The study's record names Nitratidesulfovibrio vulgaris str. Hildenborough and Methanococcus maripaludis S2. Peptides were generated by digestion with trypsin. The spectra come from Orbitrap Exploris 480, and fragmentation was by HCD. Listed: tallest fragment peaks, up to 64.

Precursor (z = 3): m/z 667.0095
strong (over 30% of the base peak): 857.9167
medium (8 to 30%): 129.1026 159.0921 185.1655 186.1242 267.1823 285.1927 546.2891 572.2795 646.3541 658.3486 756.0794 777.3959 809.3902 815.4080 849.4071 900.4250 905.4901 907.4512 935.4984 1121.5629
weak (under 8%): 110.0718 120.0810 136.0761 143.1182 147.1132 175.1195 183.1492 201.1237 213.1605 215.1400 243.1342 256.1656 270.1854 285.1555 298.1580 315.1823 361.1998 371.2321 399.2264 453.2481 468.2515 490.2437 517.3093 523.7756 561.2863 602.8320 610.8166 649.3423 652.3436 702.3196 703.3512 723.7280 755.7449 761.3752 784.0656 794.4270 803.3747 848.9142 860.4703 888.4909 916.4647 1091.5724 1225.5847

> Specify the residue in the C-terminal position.
R, arginine.

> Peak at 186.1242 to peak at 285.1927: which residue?
Peak-to-peak difference 99.0685; matches valine (V), residue mass 99.0684.

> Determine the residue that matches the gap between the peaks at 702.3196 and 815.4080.
The interval measures 113.0884 and matches leucine or isoleucine (L/I), residue mass 113.0841.

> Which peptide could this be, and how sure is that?
GKVPPGTRFEDLPDEWR
Confidence: 99%

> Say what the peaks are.
| m/z | ion |
|---|---|
| 857.9167 | y14^2 |
| 572.2795 | y14^3 |
| 809.3902 | y13^2 |
| 186.1242 | b2 |
| 907.4512 | y15^2 |
| 285.1927 | b3 |
| 159.0921 | imm W |
| 815.4080 | y6 |
| 267.1823 | b3-H2O |
| 849.4071 | y14-NH3^2 |
| 361.1998 | y2 |
| 175.1195 | y1 |
| 490.2437 | y3 |
| 848.9142 | y14-H2O^2 |
| 120.0810 | imm F |
| 702.3196 | y5 |